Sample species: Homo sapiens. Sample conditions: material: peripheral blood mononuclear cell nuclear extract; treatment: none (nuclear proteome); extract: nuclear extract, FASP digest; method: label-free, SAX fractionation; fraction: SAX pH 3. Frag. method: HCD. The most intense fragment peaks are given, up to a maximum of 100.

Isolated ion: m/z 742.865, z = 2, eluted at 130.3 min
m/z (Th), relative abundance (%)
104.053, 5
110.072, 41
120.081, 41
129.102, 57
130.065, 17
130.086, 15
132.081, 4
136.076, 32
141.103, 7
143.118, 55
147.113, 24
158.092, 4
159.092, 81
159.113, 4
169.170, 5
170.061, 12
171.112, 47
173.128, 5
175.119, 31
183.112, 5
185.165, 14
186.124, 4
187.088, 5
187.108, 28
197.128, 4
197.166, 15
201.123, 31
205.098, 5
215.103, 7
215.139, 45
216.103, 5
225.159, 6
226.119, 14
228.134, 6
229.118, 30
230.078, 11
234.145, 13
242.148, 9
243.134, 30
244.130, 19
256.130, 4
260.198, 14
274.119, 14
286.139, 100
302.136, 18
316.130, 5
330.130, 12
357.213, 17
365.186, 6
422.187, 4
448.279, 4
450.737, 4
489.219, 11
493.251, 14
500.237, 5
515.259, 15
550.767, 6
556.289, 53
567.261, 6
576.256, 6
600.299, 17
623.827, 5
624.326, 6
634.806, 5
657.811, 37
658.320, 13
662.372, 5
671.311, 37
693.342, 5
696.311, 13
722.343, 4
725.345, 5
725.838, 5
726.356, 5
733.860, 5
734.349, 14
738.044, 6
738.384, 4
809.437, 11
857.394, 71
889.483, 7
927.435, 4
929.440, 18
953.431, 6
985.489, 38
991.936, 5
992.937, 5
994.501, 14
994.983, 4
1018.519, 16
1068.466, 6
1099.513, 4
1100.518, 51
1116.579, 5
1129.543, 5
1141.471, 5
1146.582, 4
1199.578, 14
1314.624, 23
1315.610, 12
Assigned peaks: y1 175.119; y4 556.289; y5 671.311; y6 857.394; y7 985.489; y7++ 493.251; y8 1100.518; y8++ 550.767; y9 1199.578; y9++ 600.299; y10 1314.624; y10++ 657.811; b2 171.112; b3 286.139; b5 500.237; b8 929.440; y1-NH3 158.092; a2 143.118; prec-H2O++ 733.860; prec-NH3++ 734.349; internal DV-CO 187.108; internal ID-CO 201.123; internal DV 215.103; internal ID 229.118; internal DK 244.130; internal DVD 330.130; immonium F 120.081; immonium Y 136.076; immonium W 159.092
Top candidate: GIDVDKWDYFAR 99%
Formula: C69H97N17O20
Calculated mass: 1483.7096 Da
From protein: Deoxynucleoside triphosphate triphosphohydrolase SAMHD1 (SAMHD1, Q9Y3Z3)
Residues: 307-318
Protein's organism: Homo sapiens
Measured neutral mass: 1483.715 Da
Residues whose order the peaks leave open: G1-I2, Y9-A11